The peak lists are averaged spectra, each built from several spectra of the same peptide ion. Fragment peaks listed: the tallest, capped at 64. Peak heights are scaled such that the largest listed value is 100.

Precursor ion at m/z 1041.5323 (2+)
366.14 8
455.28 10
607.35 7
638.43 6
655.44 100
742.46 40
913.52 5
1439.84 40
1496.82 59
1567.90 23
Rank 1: INVSTAGPQTNSVASPPNATR
Estimated probability: 90%
Modifications: none; Calculated monoisotopic mass: 2081.0501 Da; Intensity explained: 92%; Order not shown by the fragments: I1-T5, P8-Q9, T10-A14, P16-R21
Ion assignments:
655.44	y6+
742.46	y7+
607.35	y12++
1439.84	y14+
1496.82	y15+
1567.90	y16+
638.43	y6-NH3+

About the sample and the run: Sample species: Zea mays. Spectra were acquired by HCD fragmentation. MS2 resolution: low (0.5 m/z tolerance).